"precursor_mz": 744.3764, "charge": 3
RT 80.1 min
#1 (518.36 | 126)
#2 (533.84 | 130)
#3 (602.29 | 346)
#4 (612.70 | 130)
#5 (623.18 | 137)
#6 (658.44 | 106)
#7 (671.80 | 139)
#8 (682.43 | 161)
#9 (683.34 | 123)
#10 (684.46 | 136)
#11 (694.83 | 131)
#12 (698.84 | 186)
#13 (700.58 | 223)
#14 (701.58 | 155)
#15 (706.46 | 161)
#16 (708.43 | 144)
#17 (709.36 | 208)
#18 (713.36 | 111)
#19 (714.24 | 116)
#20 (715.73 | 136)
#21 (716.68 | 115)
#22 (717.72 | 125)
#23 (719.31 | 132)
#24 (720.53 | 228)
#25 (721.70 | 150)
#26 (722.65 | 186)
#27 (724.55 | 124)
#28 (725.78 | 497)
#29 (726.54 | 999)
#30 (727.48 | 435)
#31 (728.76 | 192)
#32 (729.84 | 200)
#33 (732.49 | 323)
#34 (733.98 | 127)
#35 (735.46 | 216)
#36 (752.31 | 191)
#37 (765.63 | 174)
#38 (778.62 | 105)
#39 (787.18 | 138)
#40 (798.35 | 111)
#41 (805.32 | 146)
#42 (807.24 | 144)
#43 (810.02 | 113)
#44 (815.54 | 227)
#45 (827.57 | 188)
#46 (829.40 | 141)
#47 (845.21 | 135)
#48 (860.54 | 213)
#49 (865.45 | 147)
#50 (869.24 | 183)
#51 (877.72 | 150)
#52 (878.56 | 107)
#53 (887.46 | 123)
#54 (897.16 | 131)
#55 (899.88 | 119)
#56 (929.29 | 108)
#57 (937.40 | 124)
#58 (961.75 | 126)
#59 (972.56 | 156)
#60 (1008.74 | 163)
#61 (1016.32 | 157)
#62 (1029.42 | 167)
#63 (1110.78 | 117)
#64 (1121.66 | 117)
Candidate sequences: {"SLGN[+0.9840]GIDPLEIIDQYGADALR": "60%"}
Neutral mass: 2230.107 Da
Fragment annotation: [(602.29, "y6"), (612.70, "b12(2+)"), (658.44, "b7"), (682.43, "y12(2+)"), (765.63, "y7"), (815.54, "b15(2+)"), (845.21, "y15(2+)"), (937.40, "b18(2+)"), (1008.74, "y9"), (1016.32, "y19(2+)"), (1029.42, "b20(2+)"), (1110.78, "b11"), (1121.66, "y10")]

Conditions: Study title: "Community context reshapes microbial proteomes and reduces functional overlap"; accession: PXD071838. Pellets sonicated, supernatant proteins enriched with StrataClean beads; SDS-PAGE lanes cut and in-gel digested (pairwise pellets: S-Trap plus basic pH RP fractionation). C18 nanoLC 100 min gradient, CID on LTQ Orbitrap, Orbitrap Velos Pro or Orbitrap Elite. Proteins were cut into peptides with trypsin. Fragmentation used: CID. Fragment m/z values are accurate only to about 0.5.